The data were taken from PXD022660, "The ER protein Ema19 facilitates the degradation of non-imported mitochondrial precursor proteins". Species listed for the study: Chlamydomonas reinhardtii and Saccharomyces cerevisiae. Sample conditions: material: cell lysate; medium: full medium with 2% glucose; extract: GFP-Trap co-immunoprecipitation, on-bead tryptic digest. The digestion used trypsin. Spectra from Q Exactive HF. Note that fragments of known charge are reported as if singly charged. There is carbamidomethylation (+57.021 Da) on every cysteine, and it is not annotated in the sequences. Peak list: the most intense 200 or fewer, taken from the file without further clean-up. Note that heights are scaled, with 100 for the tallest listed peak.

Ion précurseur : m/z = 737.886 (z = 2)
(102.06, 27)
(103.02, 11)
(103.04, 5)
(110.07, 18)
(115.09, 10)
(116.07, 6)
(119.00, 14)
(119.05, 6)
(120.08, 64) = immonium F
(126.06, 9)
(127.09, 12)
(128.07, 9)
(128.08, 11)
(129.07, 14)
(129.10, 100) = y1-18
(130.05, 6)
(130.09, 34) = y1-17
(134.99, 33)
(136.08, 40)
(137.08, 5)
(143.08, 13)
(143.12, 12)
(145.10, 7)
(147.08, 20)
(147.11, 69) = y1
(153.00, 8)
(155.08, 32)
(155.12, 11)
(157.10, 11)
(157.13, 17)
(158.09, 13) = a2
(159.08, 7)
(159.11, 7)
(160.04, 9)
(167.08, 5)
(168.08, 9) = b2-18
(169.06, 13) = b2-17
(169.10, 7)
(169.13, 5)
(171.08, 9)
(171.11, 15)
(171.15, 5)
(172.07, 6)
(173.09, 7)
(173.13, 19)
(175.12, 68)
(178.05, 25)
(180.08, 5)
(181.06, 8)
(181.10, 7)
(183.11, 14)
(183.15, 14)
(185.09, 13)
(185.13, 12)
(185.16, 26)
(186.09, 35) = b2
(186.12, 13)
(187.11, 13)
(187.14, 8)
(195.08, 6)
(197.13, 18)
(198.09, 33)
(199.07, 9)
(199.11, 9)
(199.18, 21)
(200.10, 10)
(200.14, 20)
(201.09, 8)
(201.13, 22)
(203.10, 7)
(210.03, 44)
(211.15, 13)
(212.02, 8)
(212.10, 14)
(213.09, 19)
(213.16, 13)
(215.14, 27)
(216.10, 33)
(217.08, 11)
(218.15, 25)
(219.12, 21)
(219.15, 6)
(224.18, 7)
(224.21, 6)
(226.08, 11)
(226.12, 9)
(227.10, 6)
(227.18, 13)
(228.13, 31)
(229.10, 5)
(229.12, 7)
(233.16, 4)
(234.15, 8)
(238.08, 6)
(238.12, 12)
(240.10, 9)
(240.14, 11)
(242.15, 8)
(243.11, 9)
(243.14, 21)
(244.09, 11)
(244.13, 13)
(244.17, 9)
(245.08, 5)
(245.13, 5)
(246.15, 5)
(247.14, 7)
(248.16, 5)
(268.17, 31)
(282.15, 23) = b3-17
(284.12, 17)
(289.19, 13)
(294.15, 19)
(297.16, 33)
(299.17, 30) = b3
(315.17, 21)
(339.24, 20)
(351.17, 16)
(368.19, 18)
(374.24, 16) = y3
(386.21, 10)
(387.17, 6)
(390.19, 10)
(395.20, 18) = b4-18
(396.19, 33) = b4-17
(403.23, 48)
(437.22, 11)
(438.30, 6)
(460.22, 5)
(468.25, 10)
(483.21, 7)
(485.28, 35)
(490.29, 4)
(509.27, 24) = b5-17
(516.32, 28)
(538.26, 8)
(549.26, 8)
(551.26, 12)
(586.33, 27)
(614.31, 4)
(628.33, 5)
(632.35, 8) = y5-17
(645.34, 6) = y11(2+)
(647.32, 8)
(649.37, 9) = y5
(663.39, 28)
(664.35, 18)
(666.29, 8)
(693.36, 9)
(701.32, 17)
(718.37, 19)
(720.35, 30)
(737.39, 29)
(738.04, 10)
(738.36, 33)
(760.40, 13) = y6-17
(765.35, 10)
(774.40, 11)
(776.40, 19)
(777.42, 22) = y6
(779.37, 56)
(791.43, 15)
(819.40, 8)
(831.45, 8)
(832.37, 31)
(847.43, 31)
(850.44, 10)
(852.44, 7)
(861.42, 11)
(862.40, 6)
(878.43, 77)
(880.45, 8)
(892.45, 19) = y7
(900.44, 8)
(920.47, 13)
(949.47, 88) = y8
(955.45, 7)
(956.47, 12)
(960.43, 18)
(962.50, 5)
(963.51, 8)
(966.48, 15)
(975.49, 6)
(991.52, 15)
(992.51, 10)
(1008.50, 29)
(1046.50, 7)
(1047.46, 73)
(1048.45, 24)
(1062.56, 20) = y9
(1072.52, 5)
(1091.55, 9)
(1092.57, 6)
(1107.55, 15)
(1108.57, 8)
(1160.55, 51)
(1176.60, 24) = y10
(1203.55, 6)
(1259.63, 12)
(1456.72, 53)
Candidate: QGLNLGDQFQNLK (confidence 0.99)
Molecular formula: C64H103N19O21
Calculated mass: 1473.7576 Da
Backbone bonds with an ion: 9 of 12
From protein: Vacuolar-sorting protein BRO1 (BRO1, P48582)
Protein positions: 749-761
Measured neutral mass: 1473.757 Da
Residues the ladder does not order: Q1-G2, F9-Q10, N11-L12